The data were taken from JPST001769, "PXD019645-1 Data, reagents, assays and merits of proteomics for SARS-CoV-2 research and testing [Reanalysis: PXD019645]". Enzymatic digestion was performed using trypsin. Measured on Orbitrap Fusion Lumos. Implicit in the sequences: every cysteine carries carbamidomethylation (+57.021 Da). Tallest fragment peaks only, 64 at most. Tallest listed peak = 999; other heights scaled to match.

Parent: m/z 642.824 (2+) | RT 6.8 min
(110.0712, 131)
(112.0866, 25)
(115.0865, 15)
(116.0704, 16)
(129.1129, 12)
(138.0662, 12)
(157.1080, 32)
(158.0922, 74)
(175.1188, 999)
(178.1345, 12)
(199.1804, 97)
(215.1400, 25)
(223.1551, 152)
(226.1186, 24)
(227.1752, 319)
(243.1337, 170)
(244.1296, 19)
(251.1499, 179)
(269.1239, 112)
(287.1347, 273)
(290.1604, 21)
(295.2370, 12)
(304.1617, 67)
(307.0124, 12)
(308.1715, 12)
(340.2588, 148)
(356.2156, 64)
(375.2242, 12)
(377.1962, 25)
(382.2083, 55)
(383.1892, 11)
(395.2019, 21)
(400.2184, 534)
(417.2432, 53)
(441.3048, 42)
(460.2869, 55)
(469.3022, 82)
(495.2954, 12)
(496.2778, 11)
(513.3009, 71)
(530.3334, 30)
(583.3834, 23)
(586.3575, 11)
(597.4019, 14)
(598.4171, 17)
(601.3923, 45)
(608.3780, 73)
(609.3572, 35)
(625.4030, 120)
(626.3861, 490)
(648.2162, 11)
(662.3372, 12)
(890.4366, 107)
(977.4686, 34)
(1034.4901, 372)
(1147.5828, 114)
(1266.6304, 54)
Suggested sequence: HLGSPMSDVVSR
Estimated confidence: 0.99
Modified residues: none; Residues the ladder does not order: P5-M6, S7-D8, V9-S11
Explained peaks:
(110.0712, 131) = immonium H
(112.0866, 25) = immonium R-NH3
(115.0865, 15) = n/a
(116.0704, 16) = n/a
(129.1129, 12) = immonium R
(138.0662, 12) = n/a
(157.1080, 32) = y1-H2O
(158.0922, 74) = y1-NH3
(175.1188, 999) = y1
(178.1345, 12) = n/a
(199.1804, 97) = n/a
(215.1400, 25) = n/a
(223.1551, 152) = a2
(226.1186, 24) = n/a
(227.1752, 319) = n/a
(243.1337, 170) = n/a
(244.1296, 19) = n/a
(251.1499, 179) = b2
(269.1239, 112) = n/a
(287.1347, 273) = n/a
(290.1604, 21) = b3-H2O
(295.2370, 12) = n/a
(304.1617, 67) = n/a
(307.0124, 12) = n/a
(308.1715, 12) = b3
(340.2588, 148) = n/a
(356.2156, 64) = n/a
(375.2242, 12) = n/a
(377.1962, 25) = b4-H2O
(382.2083, 55) = n/a
(383.1892, 11) = n/a
(395.2019, 21) = b4
(400.2184, 534) = n/a
(417.2432, 53) = n/a
(441.3048, 42) = n/a
(460.2869, 55) = y4
(469.3022, 82) = n/a
(495.2954, 12) = n/a
(496.2778, 11) = n/a
(513.3009, 71) = n/a
(530.3334, 30) = n/a
(583.3834, 23) = n/a
(586.3575, 11) = n/a
(597.4019, 14) = n/a
(598.4171, 17) = n/a
(601.3923, 45) = n/a
(608.3780, 73) = n/a
(609.3572, 35) = n/a
(625.4030, 120) = n/a
(626.3861, 490) = n/a
(648.2162, 11) = n/a
(662.3372, 12) = y6
(890.4366, 107) = y8
(977.4686, 34) = y9
(1034.4901, 372) = y10
(1147.5828, 114) = y11
(1266.6304, 54) = n/a